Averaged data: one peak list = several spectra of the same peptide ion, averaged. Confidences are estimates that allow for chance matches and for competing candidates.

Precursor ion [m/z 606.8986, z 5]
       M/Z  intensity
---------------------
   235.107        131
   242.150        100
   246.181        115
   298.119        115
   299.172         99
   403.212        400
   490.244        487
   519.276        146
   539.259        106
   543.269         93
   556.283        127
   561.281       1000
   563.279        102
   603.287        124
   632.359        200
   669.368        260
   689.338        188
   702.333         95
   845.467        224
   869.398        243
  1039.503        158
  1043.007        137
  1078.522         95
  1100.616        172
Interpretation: AENLHHFLDAGVLEVHSSAGAWQASPMR (0.90)
Calculated monoisotopic mass: 3029.4566 Da; Intensity explained: 55%; Bonds covered: 9 of 27; Protein match: PF03932 family protein CutC (cutC, P67826); Position in protein: 181-208
Identified fragments: 403.212 is y3, 490.244 is y4, 539.259 is b9²⁺, 543.269 is y5-H2O, 561.281 is y5, 603.287 is b11²⁺, 689.338 is y6, 702.333 is b6, 1043.007 is b20²⁺, 1078.522 is b21²⁺

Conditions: Species of origin: Escherichia coli. The experiment used HCD for fragmentation.